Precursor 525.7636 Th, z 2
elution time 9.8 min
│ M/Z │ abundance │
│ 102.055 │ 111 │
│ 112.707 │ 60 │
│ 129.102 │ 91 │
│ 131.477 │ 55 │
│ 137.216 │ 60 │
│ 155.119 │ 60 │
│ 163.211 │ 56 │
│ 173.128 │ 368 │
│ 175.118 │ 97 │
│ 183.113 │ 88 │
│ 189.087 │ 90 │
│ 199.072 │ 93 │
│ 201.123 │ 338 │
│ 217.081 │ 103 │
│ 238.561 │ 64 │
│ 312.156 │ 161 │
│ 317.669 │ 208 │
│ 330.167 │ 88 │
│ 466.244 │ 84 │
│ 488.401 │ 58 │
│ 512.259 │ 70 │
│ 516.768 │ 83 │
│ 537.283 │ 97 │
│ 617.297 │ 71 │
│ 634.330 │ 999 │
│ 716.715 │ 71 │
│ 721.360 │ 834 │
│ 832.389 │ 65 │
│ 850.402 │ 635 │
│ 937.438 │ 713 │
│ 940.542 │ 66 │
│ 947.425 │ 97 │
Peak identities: 102.055 imm(E) | 173.128 a2 | 175.118 y1 | 183.113 b2-H2O | 189.087 SE-CO internal | 199.072 SE-H2O internal | 201.123 b2 | 217.081 SE internal | 312.156 b3-H2O | 317.669 y5++ | 330.167 b3 | 466.244 y3 | 516.768 prec-H2O++ | 537.283 y4 | 617.297 y5-NH3 | 634.330 y5 | 721.360 y6 | 832.389 y7-H2O | 850.402 y7 | 937.438 y8
Possible sequences:
  LSESPAQYR 99%
Molecular formula: C45H71N13O16 | Theoretical neutral mass: 1049.5142 Da | Bonds covered: 7 of 8 | Source protein: CoA transferase (CPZ25_000120, A0A4P9C570) | Protein positions: 365-373 | Observed mass: 1049.513 Da | Order taken from the database: Q7-Y8

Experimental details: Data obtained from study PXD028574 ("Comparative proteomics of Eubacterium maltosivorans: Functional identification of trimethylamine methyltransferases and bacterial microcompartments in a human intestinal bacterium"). Biological source: Eubacterium maltosivorans. Conditions of this sample: material: cells; medium: basal medium with 2.5 g/L peptone and 2.5 g/L yeast extract; time: late exponential phase. The proteins underwent trypsin digestion. Fragment spectra were generated by HCD and measured on Orbitrap Exploris 480.